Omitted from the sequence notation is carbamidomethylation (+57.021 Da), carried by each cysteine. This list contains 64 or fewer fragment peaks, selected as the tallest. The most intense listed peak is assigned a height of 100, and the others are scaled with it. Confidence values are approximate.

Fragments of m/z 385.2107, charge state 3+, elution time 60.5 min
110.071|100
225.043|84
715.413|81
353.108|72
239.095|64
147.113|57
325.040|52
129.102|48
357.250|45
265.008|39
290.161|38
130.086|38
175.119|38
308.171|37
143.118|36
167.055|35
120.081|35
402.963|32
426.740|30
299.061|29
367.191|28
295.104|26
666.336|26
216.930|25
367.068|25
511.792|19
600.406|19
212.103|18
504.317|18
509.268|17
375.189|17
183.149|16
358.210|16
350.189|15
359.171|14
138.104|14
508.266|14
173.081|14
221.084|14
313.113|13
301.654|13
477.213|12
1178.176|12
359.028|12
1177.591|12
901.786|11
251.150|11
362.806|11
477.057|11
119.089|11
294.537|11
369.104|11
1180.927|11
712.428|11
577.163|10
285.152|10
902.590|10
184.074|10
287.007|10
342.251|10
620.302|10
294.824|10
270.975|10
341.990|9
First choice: MGLHPNFPIK (prob. 0.99)
Formula: C54H84N14O12S
Precursor error: -1.0 ppm
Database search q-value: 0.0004
Peaks accounted for: {"110.071": "Imm-H", "715.413": "y6", "147.113": "y1", "129.102": "y1-H2O", "357.250": "y3", "130.086": "y1-NH3", "308.171": "internal GLH", "120.081": "Imm-F", "426.740": "y7++", "511.792": "y9++", "504.317": "y4", "358.210": "y6++", "359.171": "internal PNF"}

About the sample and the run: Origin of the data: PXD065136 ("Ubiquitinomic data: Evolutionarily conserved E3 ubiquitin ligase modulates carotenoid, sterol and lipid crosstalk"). The specimen is from Phaffia rhodozyma. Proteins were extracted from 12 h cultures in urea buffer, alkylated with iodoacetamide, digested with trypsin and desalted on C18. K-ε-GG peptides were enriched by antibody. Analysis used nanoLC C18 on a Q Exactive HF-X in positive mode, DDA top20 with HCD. Experimental condition: strain: CBS 6938; material: cells; time: 12 h culture; extract: K-ε-GG ubiquitin remnant peptide enrichment. The sample was digested using trypsin. Mass spectrometer: Q Exactive HF-X. Fragmentation method: HCD.